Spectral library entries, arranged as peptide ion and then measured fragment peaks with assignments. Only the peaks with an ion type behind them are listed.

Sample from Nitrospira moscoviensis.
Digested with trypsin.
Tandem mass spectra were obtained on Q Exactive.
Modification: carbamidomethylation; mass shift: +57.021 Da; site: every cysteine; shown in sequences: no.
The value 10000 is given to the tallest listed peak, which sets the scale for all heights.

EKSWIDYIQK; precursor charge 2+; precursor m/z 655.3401
- 101.071/1840 (imm. Q)
- 129.102/10000 (y1-H2O)
- 130.086/1234 (y1-NH3)
- 136.075/1517 (imm. Y)
- 147.112/1865 (y1)
- 240.133/3855 (b2-H2O)
- 257.160/936 (y2-H2O)
- 258.144/2256 (b2)
- 275.169/1029 (y2)
- 388.257/772 (y3)
- 392.181/818 (int(IDY))
- 666.340/677 (y5)
- 779.415/878 (y6)
How sure: 99%